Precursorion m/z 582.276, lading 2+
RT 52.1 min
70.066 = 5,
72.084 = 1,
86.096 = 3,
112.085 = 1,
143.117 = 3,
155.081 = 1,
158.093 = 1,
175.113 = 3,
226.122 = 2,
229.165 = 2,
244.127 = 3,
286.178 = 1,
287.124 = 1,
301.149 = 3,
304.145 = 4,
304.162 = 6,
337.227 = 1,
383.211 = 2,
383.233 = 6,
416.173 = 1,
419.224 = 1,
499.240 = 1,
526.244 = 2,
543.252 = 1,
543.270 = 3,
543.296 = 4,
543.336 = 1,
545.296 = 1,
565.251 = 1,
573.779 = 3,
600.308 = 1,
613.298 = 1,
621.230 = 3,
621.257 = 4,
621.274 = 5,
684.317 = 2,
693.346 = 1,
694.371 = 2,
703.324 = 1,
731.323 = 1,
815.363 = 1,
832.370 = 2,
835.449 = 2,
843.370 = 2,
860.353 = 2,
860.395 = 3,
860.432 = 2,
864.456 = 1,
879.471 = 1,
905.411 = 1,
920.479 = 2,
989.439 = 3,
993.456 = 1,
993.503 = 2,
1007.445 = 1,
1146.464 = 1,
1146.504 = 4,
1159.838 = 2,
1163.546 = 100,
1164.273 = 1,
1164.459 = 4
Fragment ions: 86.10 Imm-L/I | 112.09 Imm-R-NH3 | 158.09 y1-NH3 | 304.16 y2 | 416.17 y3-NH3 | 543.30 b5 | 573.78 precursor-NH3++ | 600.31 b6 | 621.27 y5 | 832.37 y7-NH3 | 843.37 b8-NH3 | 860.40 b8 | 989.44 b9 | 1007.45 y9 | 1163.55 precursor
Possible sequences:
1) RGTIDGMEER, 99%
PTMs: none; Elemental formula: C45H78N16O18S; Calculated mass: 1162.5401 Da; Matched intensity: 60%; Protein: Elongation factor G (fusA, A5VLK8); Protein's organism: Limosilactobacillus reuteri; Measured neutral mass: 1162.537 Da

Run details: The study characterizes membrane vesicles shed by Lactobacillus species and compares the protein content of purified vesicles with that of the producing cell pellets. Vesicles and pellets were harvested at 60 h from anaerobic MRS cultures in biological triplicate and analysed by shotgun proteomics. Cells removed by repeated centrifugation and 0.45 µm filtration; vesicles pelleted by ultracentrifugation. Pellets lysed by pressure in n-propanol/ammonium bicarbonate; pressure-cycling trypsin digestion; C18 nano-LC 180 min gradient, TripleTOF 5600 data-dependent MS/MS. Conditions of this sample: organism: Lactobacillus reuteri; strain: ATCC 23272; material: cell pellet; time: 60 h growth; medium: MRS broth, anaerobic. Proteolysis: trypsin. Acquired on TripleTOF 5600.